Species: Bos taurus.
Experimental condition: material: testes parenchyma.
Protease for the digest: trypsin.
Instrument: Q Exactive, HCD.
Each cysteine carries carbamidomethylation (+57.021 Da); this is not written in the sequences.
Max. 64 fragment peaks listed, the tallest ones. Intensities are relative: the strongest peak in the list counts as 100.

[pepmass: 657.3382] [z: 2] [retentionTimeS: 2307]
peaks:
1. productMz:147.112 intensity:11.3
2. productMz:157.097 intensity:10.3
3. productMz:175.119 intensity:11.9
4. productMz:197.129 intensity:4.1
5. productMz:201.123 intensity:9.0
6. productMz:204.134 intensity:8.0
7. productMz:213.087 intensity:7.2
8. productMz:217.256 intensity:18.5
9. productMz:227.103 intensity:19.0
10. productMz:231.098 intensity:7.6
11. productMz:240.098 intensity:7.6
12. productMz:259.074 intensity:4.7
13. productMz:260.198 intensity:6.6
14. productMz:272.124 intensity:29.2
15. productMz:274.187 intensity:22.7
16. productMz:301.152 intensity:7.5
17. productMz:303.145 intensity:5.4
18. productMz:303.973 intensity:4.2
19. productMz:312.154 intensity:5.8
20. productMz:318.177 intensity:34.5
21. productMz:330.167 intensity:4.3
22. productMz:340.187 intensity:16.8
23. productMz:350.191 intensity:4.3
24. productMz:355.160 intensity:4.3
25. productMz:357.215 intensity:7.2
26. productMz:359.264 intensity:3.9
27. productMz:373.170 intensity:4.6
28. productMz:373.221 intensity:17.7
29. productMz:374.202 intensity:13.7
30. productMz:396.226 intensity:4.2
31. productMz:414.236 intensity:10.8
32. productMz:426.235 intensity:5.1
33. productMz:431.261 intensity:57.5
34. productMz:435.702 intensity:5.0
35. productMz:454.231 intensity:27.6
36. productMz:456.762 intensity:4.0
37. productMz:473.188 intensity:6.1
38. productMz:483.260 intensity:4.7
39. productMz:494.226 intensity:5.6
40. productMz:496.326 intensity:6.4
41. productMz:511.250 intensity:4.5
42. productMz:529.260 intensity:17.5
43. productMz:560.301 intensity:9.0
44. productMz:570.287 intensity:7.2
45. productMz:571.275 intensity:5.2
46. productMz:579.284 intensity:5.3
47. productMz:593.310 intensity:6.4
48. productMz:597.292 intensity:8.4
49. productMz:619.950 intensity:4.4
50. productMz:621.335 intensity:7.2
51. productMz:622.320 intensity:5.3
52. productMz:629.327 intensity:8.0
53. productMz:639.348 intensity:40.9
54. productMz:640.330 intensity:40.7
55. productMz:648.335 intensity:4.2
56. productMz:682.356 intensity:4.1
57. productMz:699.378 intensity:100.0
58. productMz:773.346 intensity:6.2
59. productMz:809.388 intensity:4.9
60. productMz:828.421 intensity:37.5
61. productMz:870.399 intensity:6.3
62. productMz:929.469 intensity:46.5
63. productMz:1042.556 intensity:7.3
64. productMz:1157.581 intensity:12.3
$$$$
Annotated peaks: y6 = 699.378, y8 = 929.469, y7 = 828.421, b3 = 272.124, y3 = 373.221, y10 = 1157.581, y1 = 175.119, b2 = 157.097, b6-H2O = 597.292, y9 = 1042.556, y10-H2O++ = 570.287, int(DLT-H2O) = 312.154, int(DLT) = 330.167, y6++ = 350.191, prec-H2O++ = 648.335, y6-NH3 = 682.356
Possible identities:
1) GVDLTEPTQPTR: secure
PTMs: none
Molecular formula: C55H92N16O21
Calculated mass: 1312.6623 Da
Mass error: -0.3 ppm
Matched intensity: 37%
Backbone bonds with an ion: 7 of 11
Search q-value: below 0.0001
Organism: Bos taurus
Precursor neutral mass: 1312.662 Da
Order taken from the database: G1-V2, P7-Q9, P10-T11